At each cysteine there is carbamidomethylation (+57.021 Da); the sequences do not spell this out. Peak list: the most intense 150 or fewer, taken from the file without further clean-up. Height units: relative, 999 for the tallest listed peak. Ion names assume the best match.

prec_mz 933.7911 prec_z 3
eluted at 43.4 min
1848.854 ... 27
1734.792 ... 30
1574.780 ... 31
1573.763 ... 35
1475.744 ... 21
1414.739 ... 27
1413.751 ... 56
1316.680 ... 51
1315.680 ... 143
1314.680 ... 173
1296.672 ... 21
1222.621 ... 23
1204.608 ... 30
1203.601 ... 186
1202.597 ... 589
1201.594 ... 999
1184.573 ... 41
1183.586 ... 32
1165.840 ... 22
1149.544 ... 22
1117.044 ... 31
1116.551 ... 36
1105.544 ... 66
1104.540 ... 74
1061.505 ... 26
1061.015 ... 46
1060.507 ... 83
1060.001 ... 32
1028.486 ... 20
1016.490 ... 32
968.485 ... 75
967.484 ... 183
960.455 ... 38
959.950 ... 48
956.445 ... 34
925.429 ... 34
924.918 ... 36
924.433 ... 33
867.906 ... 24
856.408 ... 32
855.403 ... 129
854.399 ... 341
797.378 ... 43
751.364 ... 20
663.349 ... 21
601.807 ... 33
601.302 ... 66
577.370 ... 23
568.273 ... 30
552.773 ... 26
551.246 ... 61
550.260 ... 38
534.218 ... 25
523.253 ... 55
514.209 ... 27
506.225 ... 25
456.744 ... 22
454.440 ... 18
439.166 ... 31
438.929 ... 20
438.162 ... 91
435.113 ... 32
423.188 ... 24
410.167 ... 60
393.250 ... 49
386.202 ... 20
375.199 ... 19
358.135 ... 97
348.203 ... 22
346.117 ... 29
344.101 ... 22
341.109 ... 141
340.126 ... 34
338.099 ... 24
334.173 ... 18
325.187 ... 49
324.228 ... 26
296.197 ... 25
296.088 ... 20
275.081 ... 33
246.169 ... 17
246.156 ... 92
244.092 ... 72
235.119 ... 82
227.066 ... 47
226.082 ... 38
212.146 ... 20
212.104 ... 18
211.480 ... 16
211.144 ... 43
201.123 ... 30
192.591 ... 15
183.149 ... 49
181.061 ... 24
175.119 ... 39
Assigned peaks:
mz,ion
175.119,y1
246.156,y2
375.199,y3
797.378,y7
854.399,y8
967.484,y9
1104.540,y10
552.773,y10++
1201.594,y11
601.302,y11++
1314.680,y12
1413.751,y13
924.433,y16++
959.950,y17++
1016.490,y18++
1060.001,y19++
1116.551,y20++
244.092,b2
358.135,b3
568.273,b5
1183.586,y11-H2O
1184.573,y11-NH3
1296.672,y12-H2O
226.082,b2-H2O
227.066,b2-NH3
340.126,b3-H2O
341.109,b3-NH3
438.162,b4-NH3
550.260,b5-H2O
551.246,b5-NH3
663.349,b6-H2O
751.364,b7-NH3
183.149,internal-PL-CO
201.123,internal-LS
211.144,internal-PL
212.104,internal-NP
235.119,internal-PH
275.081,internal-NC
324.228,internal-PLL
325.187,internal-NPL
346.117,internal-ANC
348.203,internal-LPH
386.202,internal-SLAN
423.188,internal-SATY
435.113,internal-NCC
439.166,b4-NH3 13C
601.807,y11++ 13C
855.403,y8 13C
856.408,y8 13C2
960.455,y17++ 13C
968.485,y9 13C
1105.544,y10 13C
1117.044,y20++ 13C
1202.597,y11 13C
1203.601,y11 13C2
1204.608,y11 13C3
1315.680,y12 13C
1316.680,y12 13C2
Matches:
1. QDNPLLSLANCCVLPHIGSATYEAR	99%
Modified residues: only the fixed ones | Precursor mass error: +1.2 ppm | Bond coverage: 17 of 24 | Source protein: Glyoxylate/hydroxypyruvate reductase B (Fjoh_1909, A5FIN4) | Protein positions: 271-295 | Species: Flavobacterium johnsoniae | Observed mass: 2798.351 Da | Residues whose order the peaks leave open: Q1-D2, P4-L5, N10-C12, S19-Y22

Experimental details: Origin (species): Flavobacterium johnsoniae UW101. Enzyme: trypsin. The instrument was Orbitrap Fusion Lumos.